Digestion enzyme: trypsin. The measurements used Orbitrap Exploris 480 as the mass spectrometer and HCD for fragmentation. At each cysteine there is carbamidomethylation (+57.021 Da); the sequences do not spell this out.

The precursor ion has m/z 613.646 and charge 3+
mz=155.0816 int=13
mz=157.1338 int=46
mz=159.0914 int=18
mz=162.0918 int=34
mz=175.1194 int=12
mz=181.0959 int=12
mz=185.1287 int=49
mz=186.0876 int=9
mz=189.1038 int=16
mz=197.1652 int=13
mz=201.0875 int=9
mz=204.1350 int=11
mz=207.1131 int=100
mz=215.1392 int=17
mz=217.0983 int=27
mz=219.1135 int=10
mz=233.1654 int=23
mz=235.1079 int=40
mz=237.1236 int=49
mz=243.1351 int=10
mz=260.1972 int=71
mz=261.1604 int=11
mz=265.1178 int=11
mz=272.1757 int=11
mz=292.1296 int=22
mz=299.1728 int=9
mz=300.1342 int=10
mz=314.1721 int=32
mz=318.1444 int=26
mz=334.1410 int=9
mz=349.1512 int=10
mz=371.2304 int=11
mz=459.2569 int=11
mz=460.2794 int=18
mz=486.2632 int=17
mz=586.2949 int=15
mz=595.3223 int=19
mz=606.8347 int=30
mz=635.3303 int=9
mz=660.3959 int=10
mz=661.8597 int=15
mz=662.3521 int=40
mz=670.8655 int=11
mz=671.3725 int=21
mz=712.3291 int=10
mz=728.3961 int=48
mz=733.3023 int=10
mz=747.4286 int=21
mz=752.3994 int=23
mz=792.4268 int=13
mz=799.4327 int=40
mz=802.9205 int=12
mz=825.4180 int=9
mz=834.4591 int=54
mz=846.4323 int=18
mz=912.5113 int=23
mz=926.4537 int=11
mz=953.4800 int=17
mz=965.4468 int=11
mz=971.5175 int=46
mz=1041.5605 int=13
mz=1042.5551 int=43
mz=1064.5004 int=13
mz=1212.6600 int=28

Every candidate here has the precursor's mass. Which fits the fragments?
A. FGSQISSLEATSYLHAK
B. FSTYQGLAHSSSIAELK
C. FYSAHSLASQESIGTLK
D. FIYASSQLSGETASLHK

Answer: B

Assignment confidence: 0.99
Peaks accounted for: 260.1972: y2, 460.2794: y4, 660.3959: y6, 747.4286: y7, 834.4591: y8, 971.5175: y9, 486.2632: y9++, 1042.5551: y10, 1212.6600: y12, 606.8347: y12++, 670.8655: y13++, 752.3994: y14++, 802.9205: y15++, 846.4323: y16++, 235.1079: b2, 371.2304: y3-H2O, 661.8597: y13-H2O++, 662.3521: y13-NH3++, 217.0983: b2-H2O, 318.1444: b3-H2O, 207.1131: a2, 157.1338: LA-CO internal, 185.1287: LA internal, 186.0876: QG internal, 201.0875: AE internal, 215.1392: EL-CO internal, 237.1236: TY-CO internal, 243.1351: EL internal, 265.1178: TY internal, 292.1296: YQ internal, 299.1728: QGL internal, 314.1721: IAE internal, 349.1512: YQG internal